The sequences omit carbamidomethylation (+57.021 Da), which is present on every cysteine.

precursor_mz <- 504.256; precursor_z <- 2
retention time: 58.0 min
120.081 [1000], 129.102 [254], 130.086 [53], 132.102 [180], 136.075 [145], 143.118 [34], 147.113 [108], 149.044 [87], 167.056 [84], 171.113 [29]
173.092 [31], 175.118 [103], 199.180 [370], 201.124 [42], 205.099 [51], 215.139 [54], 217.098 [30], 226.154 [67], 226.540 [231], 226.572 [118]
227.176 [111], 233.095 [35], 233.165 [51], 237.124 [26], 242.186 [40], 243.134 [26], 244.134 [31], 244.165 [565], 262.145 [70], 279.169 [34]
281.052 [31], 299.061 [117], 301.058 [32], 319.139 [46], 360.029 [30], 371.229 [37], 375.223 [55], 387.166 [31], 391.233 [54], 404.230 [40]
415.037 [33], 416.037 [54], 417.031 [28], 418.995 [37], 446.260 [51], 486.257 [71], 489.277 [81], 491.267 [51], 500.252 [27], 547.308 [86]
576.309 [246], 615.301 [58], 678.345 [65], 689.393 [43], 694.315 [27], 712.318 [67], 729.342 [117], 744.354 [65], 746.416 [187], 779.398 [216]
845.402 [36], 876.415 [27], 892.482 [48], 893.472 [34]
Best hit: KLEDENFL [0.85] or something unlisted [0.15]
PTMs: none; Theoretical neutral mass: 1006.4971 Da; Share of listed intensity explained: 26%; Backbone bonds with an ion: 6 of 7; Protein: Valine--tRNA ligase (valS, H9UBI1); Location: 824-831; Observed mass: 1006.497 Da
Peak annotations: 132.102 y(1) +L, 279.169 y(2) +F, 242.186 b(2) +KL, 371.229 b(3) +E, 486.257 b(4) +D, 615.301 b(5) +E, 729.342 b(6) +N, 876.415 b(7) +F, 712.318 b(6)-NH3, 120.081 imm(F)

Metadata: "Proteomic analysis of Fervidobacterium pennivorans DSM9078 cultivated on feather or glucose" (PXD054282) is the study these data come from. Biological source: Fervidobacterium pennivorans DSM 9078. Digestion was done with trypsin. For these measurements the instrument was Orbitrap Exploris 480.